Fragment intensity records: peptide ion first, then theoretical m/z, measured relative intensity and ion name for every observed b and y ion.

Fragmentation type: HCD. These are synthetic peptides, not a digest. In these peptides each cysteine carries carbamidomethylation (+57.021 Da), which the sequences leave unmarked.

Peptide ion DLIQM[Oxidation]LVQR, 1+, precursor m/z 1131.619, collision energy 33
{175.119, 100} y(1)
{229.118, 33} b(2)
{303.178, 21} y(2)
{342.202, 40} b(3)
{402.246, 19} y(3)
{470.261, 33} b(4)
{515.330, 44} y(4)
{617.296, 33} b(5)
{730.380, 16} b(6)
{1016.592, 33} y(8)

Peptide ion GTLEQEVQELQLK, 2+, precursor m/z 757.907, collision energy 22
{147.113, 21} y(1)
{159.076, 2} b(2)
{260.197, 32} y(2)
{272.160, 6} b(3)
{388.255, 36} y(3)
{401.203, 26} b(4)
{501.340, 23} y(4)
{529.262, 14} b(5)
{557.809, 12} y(9) 2+
{622.330, 16} y(10) 2+
{630.382, 30} y(5)
{658.304, 19} b(6)
{678.872, 29} y(11) 2+
{729.396, 5} y(12) 2+
{757.373, 33} b(7)
{758.441, 100} y(6)
{857.509, 54} y(7)
{885.431, 10} b(8)
{986.552, 50} y(8)
{1014.474, 14} b(9)
{1114.610, 57} y(9)
{1127.558, 20} b(10)
{1243.653, 24} y(10)
{1255.616, 14} b(11)
{1356.737, 3} y(11)
{1368.701, 10} b(12)

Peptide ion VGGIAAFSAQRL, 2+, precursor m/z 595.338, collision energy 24
{157.097, 6} b(2)
{214.119, 23} b(3)
{288.203, 8} y(2)
{327.203, 35} b(4)
{361.203, 1} y(6) 2+
{398.240, 24} b(5)
{416.262, 10} y(3)
{432.240, 3} y(8) 2+
{469.277, 24} b(6)
{487.299, 19} y(4)
{488.782, 3} y(9) 2+
{517.293, 8} y(10) 2+
{529.791, 15} b(11) 2+
{545.804, 4} y(11) 2+
{574.331, 56} y(5)
{616.345, 10} b(7)
{703.377, 3} b(8)
{721.399, 73} y(6)
{774.414, 2} b(9)
{792.436, 67} y(7)
{863.473, 100} y(8)
{902.473, 2} b(10)
{976.557, 2} y(9)
{1033.579, 5} y(10)
{1090.600, 8} y(11)

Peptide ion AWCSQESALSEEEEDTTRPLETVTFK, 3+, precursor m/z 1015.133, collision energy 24
{147.113, 4} y(1)
{258.124, 56} b(2)
{294.181, 5} y(2)
{395.229, 5} y(3)
{418.154, 39} b(3)
{633.245, 7} b(5)
{704.378, 4} y(12) 2+
{762.288, 12} b(6)
{768.899, 4} y(13) 2+
{833.420, 7} y(14) 2+
{849.320, 5} b(7)
{897.941, 12} y(15) 2+
{920.357, 7} b(8)
{962.463, 18} y(16) 2+
{1005.979, 100} y(17) 2+
{1033.441, 5} b(9)
{1062.521, 47} y(18) 2+
{1098.039, 35} y(19) 2+
{1141.555, 96} y(20) 2+
{1206.077, 70} y(21) 2+
{1270.106, 32} y(22) 2+
{1313.622, 82} y(23) 2+
{1393.637, 72} y(24) 2+
{1407.748, 4} y(12)

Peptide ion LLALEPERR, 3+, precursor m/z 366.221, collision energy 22
{175.119, 1} y(1)
{227.175, 7} b(2)
{279.161, 5} y(4) 2+
{331.220, 3} y(2)
{343.683, 1} y(5) 2+
{400.225, 6} y(6) 2+
{435.743, 100} y(7) 2+
{492.285, 33} y(8) 2+

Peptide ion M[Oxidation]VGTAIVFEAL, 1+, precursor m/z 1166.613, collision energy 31
{247.111, 55} b(2)
{304.133, 24} b(3)
{405.180, 40} b(4)
{476.217, 84} b(5)
{479.250, 8} y(4)
{578.318, 3} y(5)
{589.301, 100} b(6)
{688.370, 41} b(7)
{835.438, 9} b(8)
{964.481, 9} b(9)
{1035.518, 3} b(10)

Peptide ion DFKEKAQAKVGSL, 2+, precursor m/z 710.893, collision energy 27
{132.102, 4} y(1)
{219.134, 12} y(2)
{263.103, 5} b(2)
{276.155, 5} y(3)
{375.224, 15} y(4)
{391.198, 11} b(3)
{451.277, 2} y(9) 2+
{503.319, 20} y(5)
{515.798, 14} y(10) 2+
{520.240, 38} b(4)
{523.785, 29} b(9) 2+
{573.319, 92} b(10) 2+
{574.356, 23} y(6)
{579.846, 55} y(11) 2+
{601.830, 37} b(11) 2+
{645.346, 46} b(12) 2+
{648.335, 18} b(5)
{653.380, 100} y(12) 2+
{719.372, 15} b(6)
{773.452, 43} y(8)
{847.431, 13} b(7)
{901.547, 32} y(9)
{918.468, 15} b(8)
{1030.589, 29} y(10)
{1046.563, 15} b(9)
{1145.631, 4} b(10)
{1158.684, 3} y(11)

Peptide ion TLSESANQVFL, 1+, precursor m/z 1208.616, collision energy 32
{215.139, 41} b(2)
{279.170, 16} y(2)
{302.171, 23} b(3)
{431.214, 23} b(4)
{518.246, 24} b(5)
{589.283, 24} b(6)
{703.326, 47} b(7)
{831.384, 100} b(8)
{930.453, 23} b(9)